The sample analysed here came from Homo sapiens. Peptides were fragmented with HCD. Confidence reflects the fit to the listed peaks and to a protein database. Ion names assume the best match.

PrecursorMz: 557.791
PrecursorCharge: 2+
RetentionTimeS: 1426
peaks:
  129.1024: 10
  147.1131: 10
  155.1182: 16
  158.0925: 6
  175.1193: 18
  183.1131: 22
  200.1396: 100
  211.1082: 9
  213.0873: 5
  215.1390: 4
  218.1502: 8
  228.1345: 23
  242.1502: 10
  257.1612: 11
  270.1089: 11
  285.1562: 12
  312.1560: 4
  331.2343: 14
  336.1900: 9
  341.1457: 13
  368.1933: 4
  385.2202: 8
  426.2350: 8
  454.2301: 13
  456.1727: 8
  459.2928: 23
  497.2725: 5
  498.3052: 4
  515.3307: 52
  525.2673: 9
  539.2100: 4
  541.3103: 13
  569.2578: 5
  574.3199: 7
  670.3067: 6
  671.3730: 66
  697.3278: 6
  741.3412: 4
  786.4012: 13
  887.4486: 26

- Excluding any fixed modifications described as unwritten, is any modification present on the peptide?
  No, none to report.

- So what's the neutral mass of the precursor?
  1113.567 Da, the result of (m/z minus 1.00728) times 2.

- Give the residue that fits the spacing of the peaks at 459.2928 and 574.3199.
  Peak-to-peak difference 115.0271; matches aspartate (D), residue mass 115.0269.

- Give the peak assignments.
  y1-H2O (129.1024), y1 (147.1131), a2 (200.1396), b2-NH3 (211.1082), int. DP (213.0873), int. LT (215.1390), y2 (218.1502), b2 (228.1345), int. GAL (242.1502), int. PDG (270.1089), b3-NH3 (312.1560), y3 (331.2343), y7++ (336.1900), int. PDGA (341.1457), int. PDGAL (454.2301), y5 (459.2928), int. PDGALA (525.2673), y6 (574.3199), y7 (671.3730), y8 (786.4012), y9 (887.4486)

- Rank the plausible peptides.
  NLTDPDGALAK - confident, 99%

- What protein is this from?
  Dynactin subunit 2 (DCTN2, Q13561), residues 165 to 175.